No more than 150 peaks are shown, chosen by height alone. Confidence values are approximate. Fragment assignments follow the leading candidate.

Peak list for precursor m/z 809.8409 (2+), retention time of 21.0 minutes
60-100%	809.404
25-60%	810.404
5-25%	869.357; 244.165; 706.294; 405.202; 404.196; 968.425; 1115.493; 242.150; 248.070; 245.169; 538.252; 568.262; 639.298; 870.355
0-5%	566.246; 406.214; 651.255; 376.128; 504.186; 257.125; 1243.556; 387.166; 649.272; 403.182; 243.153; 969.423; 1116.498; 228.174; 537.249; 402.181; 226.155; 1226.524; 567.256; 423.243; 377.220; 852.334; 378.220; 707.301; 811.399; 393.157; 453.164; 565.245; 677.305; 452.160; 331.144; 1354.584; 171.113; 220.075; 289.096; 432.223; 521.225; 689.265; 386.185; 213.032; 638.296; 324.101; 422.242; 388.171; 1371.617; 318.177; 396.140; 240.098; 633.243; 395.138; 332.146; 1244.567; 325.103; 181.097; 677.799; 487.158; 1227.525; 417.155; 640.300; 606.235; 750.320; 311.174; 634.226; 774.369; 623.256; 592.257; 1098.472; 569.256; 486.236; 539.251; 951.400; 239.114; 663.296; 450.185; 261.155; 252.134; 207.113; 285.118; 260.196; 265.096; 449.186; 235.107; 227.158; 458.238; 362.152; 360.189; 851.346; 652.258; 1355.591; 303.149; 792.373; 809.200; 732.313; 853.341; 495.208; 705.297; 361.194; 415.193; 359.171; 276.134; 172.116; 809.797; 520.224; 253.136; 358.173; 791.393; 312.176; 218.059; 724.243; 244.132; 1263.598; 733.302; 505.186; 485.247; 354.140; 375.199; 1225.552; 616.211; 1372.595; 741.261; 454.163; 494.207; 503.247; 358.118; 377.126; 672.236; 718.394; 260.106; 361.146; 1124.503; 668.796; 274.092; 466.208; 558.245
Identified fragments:
| m/z | ion |
|---|---|
| 261.155 | y2 |
| 318.177 | y3 |
| 432.223 | y4 |
| 592.257 | y5 |
| 649.272 | y6 |
| 706.294 | y7 |
| 869.357 | y8 |
| 968.425 | y9 |
| 1115.493 | y10 |
| 558.245 | y10++ |
| 1243.556 | y11 |
| 1371.617 | y12 |
| 248.070 | b2 |
| 376.128 | b3 |
| 504.186 | b4 |
| 651.255 | b5 |
| 750.320 | b6 |
| 244.132 | y2-NH3 |
| 415.193 | y4-NH3 |
| 689.265 | y7-NH3 |
| 852.334 | y8-NH3 |
| 951.400 | y9-NH3 |
| 1098.472 | y10-NH3 |
| 1226.524 | y11-NH3 |
| 1354.584 | y12-NH3 |
| 358.118 | b3-H2O |
| 487.158 | b4-NH3 |
| 633.243 | b5-H2O |
| 634.226 | b5-NH3 |
| 732.313 | b6-H2O |
| 733.302 | b6-NH3 |
| 220.075 | a2 |
| 623.256 | a5 |
| 218.059 | internal GC[+57.0215] |
| 257.125 | internal QQ |
| 276.134 | internal QF |
| 289.096 | internal C[+57.0215]Q |
| 404.196 | internal QQF |
| 417.155 | internal C[+57.0215]QQ |
| 505.186 | b4 isotope |
| 652.258 | b5 isotope |
| 707.301 | y7 isotope |
| 853.341 | y8-NH3 isotope |
| 870.355 | y8 isotope |
| 969.423 | y9 isotope |
| 1116.498 | y10 isotope |
| 1227.525 | y11-NH3 isotope |
| 1244.567 | y11 isotope |
| 1355.591 | y12-NH3 isotope |
Top candidate: SC[+57.0215]QQFVYGGC[+57.0215]NGNK
Confidence: near certain
Alternative assignments: none
Modifications: carbamidomethylation on C2 and carbamidomethylation on C10
Precursor error: +0.5 ppm
Bonds covered: 11 of 13
Protein's organism: Equus caballus
Measured neutral mass: 1617.667 Da

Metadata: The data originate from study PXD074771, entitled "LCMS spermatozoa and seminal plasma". organism=Equus caballus. Sample conditions: material: seminal plasma. enzyme=trypsin. The instrument in this experiment was Q Exactive HF; ions were fragmented by HCD.